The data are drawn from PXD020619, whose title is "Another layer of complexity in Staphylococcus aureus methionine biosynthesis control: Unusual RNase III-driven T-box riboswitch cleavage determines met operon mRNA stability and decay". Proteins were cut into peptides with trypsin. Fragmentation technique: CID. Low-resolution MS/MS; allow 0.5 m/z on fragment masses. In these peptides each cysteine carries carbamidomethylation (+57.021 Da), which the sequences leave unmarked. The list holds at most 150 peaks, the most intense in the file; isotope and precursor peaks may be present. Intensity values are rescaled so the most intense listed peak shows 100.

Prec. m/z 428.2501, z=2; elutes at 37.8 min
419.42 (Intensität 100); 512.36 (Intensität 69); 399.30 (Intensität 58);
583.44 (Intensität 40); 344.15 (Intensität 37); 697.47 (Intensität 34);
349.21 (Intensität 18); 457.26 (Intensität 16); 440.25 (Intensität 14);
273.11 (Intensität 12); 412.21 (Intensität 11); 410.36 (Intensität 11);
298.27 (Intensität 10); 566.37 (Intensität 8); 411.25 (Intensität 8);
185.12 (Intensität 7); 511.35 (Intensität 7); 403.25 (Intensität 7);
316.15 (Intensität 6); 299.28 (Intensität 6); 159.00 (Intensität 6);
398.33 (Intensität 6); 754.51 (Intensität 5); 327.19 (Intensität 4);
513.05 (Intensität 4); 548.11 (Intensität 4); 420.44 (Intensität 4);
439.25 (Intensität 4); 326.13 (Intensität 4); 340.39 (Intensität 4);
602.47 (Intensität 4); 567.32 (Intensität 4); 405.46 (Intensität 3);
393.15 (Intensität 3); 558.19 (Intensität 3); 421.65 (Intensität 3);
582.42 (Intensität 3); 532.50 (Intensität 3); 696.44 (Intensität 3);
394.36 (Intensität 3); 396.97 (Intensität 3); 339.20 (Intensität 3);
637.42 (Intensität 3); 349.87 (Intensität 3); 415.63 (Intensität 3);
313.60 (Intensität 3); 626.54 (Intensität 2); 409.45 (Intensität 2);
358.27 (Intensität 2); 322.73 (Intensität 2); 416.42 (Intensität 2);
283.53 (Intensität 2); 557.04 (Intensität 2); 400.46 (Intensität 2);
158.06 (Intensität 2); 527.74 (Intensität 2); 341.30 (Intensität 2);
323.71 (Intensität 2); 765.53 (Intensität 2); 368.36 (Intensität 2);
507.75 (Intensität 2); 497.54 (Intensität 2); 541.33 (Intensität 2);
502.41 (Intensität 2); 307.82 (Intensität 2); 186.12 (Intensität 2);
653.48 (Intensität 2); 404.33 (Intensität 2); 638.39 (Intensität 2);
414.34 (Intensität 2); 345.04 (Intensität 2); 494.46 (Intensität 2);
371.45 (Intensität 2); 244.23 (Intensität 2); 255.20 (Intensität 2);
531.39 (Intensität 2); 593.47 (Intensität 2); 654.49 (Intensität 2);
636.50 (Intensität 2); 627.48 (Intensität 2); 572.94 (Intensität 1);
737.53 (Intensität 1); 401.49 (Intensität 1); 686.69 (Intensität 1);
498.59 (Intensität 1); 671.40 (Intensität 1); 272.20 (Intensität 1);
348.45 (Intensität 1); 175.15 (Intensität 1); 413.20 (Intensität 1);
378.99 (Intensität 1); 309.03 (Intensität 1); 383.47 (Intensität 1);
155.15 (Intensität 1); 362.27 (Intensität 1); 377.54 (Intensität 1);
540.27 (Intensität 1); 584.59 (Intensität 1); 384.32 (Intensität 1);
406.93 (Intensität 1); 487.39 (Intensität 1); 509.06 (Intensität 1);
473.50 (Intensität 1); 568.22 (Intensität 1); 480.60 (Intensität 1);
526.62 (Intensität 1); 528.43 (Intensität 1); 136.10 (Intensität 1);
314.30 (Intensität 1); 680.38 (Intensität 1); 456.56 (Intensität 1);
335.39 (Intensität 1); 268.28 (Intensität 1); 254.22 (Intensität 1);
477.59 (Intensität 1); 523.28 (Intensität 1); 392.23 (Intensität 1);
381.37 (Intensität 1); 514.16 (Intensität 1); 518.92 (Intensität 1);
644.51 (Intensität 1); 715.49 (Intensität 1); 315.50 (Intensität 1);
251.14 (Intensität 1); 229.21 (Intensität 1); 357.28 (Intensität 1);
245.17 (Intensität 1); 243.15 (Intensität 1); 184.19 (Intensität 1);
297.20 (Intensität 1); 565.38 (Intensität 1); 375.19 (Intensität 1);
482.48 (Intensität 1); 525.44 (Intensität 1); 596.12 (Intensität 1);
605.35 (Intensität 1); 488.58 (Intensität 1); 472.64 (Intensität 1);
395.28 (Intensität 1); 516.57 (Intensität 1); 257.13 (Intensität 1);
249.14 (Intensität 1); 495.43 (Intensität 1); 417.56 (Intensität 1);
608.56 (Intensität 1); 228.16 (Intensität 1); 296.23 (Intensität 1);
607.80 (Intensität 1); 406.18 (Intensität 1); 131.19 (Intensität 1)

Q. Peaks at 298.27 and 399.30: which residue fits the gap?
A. Subtraction gives 101.03, which matches the residue mass of threonine (T) (101.05).

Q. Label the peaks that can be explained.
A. 185.12 (y1) | 298.27 (y2) | 399.30 (y3) | 512.36 (y4) | 583.44 (y5) | 697.47 (y6) | 349.21 (y6++) | 754.51 (y7) | 159.00 (b2) | 273.11 (b3) | 344.15 (b4) | 457.26 (b5) | 566.37 (y5-NH3) | 326.13 (b4-H2O) | 327.19 (b4-NH3) | 439.25 (b5-H2O) | 440.25 (b5-NH3) | 316.15 (a4) | 419.42 (parent-H2O++) | 400.46 (y3 isotope) | 567.32 (y5-NH3 isotope) | 584.59 (y5 isotope)

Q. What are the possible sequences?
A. TGNAITLR[Label:13C(6)15N(4)]
P(correct): 99%